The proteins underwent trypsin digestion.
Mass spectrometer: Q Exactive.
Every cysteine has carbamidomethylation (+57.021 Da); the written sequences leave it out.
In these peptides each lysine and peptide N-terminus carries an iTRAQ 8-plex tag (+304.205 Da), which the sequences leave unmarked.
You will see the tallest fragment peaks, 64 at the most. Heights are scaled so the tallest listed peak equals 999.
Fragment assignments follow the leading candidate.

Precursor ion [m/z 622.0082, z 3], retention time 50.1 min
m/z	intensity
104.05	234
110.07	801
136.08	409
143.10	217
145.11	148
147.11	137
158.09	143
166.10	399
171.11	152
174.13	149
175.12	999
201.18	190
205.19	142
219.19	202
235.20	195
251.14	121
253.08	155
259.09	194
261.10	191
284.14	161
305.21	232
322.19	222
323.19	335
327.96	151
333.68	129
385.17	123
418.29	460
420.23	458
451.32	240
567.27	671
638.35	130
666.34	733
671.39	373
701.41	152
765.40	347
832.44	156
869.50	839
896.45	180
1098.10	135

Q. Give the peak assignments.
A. 175.12 -> y1, 671.39 -> y5, 869.50 -> y7, 420.23 -> b1, 567.27 -> b2, 666.34 -> b3, 765.40 -> b4, 896.45 -> b5, 158.09 -> y1-NH3, 701.41 -> b4-CH4SO, 832.44 -> b5-CH4SO, 638.35 -> a3, 104.05 -> Imm-M, 110.07 -> Imm-H, 305.21 -> intact tag

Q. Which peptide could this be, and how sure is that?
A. DM[Oxidation]VVMVPTFVLHR - 0.99